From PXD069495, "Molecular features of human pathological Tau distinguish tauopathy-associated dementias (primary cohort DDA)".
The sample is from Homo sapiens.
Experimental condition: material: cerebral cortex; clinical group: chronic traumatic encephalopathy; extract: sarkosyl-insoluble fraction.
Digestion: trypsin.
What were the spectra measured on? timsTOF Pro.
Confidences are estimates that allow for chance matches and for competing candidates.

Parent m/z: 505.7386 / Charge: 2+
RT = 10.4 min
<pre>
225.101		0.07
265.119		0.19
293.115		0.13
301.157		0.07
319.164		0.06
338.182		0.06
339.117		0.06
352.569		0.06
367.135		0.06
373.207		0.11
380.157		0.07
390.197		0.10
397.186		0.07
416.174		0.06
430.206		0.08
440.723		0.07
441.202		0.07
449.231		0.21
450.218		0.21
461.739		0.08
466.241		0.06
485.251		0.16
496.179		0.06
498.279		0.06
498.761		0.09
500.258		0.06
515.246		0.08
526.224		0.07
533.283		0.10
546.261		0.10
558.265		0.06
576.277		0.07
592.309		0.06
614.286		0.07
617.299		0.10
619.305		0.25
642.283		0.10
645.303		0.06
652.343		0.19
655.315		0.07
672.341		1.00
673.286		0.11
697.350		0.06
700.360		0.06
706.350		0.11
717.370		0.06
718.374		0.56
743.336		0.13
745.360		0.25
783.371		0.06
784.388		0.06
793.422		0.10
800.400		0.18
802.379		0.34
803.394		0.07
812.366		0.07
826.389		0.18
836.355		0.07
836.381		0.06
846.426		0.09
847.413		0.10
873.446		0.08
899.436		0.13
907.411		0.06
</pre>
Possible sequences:
1. [Glu->pyro-Glu]-EREEFYR (25%)
2. anything else (75%)
Neutral mass: 1009.463 Da
What each peak is: 338.182 -> y2, 380.157 -> b3-NH3, 397.186 -> b3, 450.218 -> y6++, 485.251 -> y3, 526.224 -> b4, 614.286 -> y4, 673.286 -> b5, 743.336 -> y5, 836.355 -> b6, 899.436 -> y6